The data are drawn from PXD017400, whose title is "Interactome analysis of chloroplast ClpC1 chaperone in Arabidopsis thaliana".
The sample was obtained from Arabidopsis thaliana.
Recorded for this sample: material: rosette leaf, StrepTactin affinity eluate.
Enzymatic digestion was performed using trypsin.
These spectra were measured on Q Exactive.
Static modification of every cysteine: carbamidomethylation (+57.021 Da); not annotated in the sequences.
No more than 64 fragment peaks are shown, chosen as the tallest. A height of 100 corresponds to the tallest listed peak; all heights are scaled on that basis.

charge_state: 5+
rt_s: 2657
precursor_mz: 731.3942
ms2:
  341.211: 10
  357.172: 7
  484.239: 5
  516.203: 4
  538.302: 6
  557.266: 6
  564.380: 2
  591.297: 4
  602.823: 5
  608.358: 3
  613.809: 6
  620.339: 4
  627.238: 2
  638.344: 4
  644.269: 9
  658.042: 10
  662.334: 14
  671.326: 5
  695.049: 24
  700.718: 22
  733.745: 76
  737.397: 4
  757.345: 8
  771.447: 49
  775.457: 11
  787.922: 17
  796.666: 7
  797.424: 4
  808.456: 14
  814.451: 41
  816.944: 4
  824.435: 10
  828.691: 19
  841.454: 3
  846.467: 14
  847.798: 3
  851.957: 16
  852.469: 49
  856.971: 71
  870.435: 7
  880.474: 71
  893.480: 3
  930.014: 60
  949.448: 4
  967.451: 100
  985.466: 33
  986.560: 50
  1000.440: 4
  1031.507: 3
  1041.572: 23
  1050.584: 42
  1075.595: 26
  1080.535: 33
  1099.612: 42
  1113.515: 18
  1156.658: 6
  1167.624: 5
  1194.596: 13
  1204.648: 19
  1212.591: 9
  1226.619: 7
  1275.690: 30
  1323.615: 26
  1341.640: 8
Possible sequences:
* EVLQREDDLNEIVQLVGKDALAEGDKITLETAK [0.99]
Mods: none | Matched intensity: 73% | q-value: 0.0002 | Neutral mass: 3651.935 Da
Explained peaks:
- 516.203: int(REDD)
- 538.302: y10++
- 602.823: y11++
- 608.358: b5-H2O
- 620.339: y18+++
- 638.344: y12++
- 658.042: y19+++
- 671.326: b11++
- 700.718: y20+++
- 733.745: y21+++
- 737.397: b6-H2O
- 771.447: y22+++
- 775.457: y7
- 787.922: y15++
- 814.451: y23+++
- 851.957: y16++
- 852.469: y24+++
- 870.435: b7
- 880.474: y17++
- 930.014: y18++
- 967.451: b8-H2O
- 985.466: b8
- 986.560: y19++
- 1041.572: y20-H2O++
- 1050.584: y20++
- 1075.595: y10
- 1080.535: b9-H2O
- 1156.658: y22++
- 1194.596: b10-H2O
- 1204.648: y11
- 1212.591: b10
- 1275.690: y12
- 1323.615: b11-H2O
- 1341.640: b11